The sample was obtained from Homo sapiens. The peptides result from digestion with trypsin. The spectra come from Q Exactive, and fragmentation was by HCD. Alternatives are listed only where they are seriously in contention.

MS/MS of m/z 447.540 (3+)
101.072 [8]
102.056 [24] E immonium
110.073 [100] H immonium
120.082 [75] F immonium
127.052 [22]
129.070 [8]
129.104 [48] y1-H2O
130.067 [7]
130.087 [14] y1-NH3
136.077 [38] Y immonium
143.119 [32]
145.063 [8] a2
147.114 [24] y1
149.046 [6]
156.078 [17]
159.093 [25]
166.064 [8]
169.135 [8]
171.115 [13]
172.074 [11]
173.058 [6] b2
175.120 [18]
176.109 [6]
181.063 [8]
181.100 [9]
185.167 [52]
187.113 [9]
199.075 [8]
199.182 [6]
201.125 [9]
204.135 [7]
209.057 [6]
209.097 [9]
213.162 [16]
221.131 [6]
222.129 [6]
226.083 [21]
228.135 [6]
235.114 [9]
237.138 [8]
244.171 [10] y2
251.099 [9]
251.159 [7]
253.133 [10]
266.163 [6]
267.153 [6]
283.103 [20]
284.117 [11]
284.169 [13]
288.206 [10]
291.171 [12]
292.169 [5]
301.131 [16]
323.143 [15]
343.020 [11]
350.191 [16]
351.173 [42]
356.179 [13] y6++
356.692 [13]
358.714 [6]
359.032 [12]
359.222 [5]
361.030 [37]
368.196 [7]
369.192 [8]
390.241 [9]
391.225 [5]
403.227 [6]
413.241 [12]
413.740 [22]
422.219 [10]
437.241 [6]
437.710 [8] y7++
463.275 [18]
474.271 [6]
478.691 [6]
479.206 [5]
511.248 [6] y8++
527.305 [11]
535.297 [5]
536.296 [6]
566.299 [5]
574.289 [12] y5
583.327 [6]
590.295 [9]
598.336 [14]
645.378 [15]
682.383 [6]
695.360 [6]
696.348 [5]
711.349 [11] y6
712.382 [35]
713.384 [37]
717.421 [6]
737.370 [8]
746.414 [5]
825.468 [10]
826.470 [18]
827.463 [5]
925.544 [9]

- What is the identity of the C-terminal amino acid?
  K, that is, lysine.

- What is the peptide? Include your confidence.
  GDFFYHSENPK
Confidence in the match: 0.99

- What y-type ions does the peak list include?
  y1, y2, y5, y6, y7 and y8.